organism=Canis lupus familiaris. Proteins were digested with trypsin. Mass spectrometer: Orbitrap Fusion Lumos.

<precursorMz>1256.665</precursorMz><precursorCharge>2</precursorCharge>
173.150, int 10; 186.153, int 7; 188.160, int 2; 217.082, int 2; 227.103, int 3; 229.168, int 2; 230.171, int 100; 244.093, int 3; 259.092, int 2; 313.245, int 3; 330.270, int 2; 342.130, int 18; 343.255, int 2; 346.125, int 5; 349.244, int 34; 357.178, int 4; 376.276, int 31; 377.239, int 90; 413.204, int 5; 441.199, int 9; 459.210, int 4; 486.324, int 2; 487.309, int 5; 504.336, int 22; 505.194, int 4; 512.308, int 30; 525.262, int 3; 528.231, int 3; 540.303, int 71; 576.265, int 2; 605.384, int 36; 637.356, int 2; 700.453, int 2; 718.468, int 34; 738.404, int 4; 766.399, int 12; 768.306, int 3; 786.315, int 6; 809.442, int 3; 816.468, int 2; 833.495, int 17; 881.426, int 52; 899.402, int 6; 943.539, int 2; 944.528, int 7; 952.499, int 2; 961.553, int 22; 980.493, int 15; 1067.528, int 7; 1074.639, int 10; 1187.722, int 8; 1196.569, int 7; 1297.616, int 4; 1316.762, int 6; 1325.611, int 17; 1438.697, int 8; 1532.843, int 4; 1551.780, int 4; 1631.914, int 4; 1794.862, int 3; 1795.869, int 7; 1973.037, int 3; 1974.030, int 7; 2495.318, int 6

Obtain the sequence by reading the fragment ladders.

The 2+ precursor ion, m/z 1256.665, has neutral mass 2511.315 Da.

y series, C-terminal residue first, counted from water plus a proton (19.018):
y1 376.276: +357.258 = K(+229.16)
y2 504.336: +128.060 = Q
y3 605.384: +101.048 = T
y4 718.468: +113.084 = L/I
y5 833.495: +115.027 = D
y6 961.553: +128.058 = Q
y7 1074.639: +113.086 = L/I
y8 1187.722: +113.083 = L/I
y9 1316.762: +129.040 = E
y11 1532.843: +216.081 = a gap that could be C + L/I, or D + T, or E + S
y12 1631.914: +99.071 = V
y(n) 1973.037: +341.123 = a gap, left open
Interval from the last y ion to the full peptide (MH+): 539.29 = a gap that could be F + Y, after taking off the terminal +229.16

From a start of one proton (1.007), the b ions read from the N-terminal end:
b1 377.239: +376.232 = F with the terminal +229.16
b2 540.303: +163.064 = Y
b3 637.356: +97.053 = P
b4 766.399: +129.043 = E
b5 881.426: +115.027 = D
b6 980.493: +99.067 = V
b7 1067.528: +87.035 = S
b8 1196.569: +129.041 = E
b9 1325.611: +129.042 = E
b10 1438.697: +113.086 = L/I
b11 1551.780: +113.083 = L/I
b13 1794.862: +243.082 = a gap that could be D + Q, or E + N, or G + W

The spectrum matches [TMT6plex]-FYPEDVSEELIQDITQK[TMT6plex], whose calculated mass is 2511.315 Da. Caveat: nothing in these steps tells L from I.

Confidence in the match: near certain
Fragment annotation: 376.276 [y1+], 504.336 [y2+], 605.384 [y3+], 718.468 [y4+], 833.495 [y5+], 961.553 [y6+], 1074.639 [y7+], 1187.722 [y8+], 1316.762 [y9+], 1532.843 [y11+], 1631.914 [y12+], 1973.037 [y15+], 377.239 [b1+], 540.303 [b2+], 637.356 [b3+], 766.399 [b4+], 881.426 [b5+], 980.493 [b6+], 1067.528 [b7+], 1196.569 [b8+], 1325.611 [b9+], 1438.697 [b10+], 1551.780 [b11+], 1794.862 [b13+], 486.324 [y2-H2O+], 487.309 [y2-NH3+], 700.453 [y4-H2O+], 943.539 [y6-H2O+], 944.528 [y6-NH3+], 349.244 [a1+], 512.308 [a2+], 738.404 [a4+], 952.499 [a6+], 1297.616 [a9+], 217.082 [internal-SE], 227.103 [internal-PE], 244.093 [internal-QD], 259.092 [internal-EE], 342.130 [internal-PED], 346.125 [internal-SEE], 357.178 [internal-IQD], 441.199 [internal-PEDV], 459.210 [internal-SEEL], 505.194 [internal-YPED], 528.231 [internal-PEDVS], 230.171 [cleaved tag], 1795.869 [b13+ 13C]